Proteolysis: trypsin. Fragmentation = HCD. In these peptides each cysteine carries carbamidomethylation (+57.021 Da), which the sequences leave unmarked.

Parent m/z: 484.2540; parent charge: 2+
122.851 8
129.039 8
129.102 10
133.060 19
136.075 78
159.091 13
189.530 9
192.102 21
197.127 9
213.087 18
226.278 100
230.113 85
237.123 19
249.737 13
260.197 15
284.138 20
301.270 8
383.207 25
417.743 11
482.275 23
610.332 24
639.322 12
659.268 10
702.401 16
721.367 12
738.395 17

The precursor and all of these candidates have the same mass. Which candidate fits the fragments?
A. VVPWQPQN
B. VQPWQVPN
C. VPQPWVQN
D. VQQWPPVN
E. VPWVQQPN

Answer: E

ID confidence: 99%
Assigned peaks: y1 = 133.060, Imm-W = 159.091, b2 = 197.127, y2-NH3 = 213.087, y2 = 230.113, int(PW) = 284.138, b3 = 383.207, b4 = 482.275, b5 = 610.332, int(PWVQQ) = 639.322, b6-NH3 = 721.367, b6 = 738.395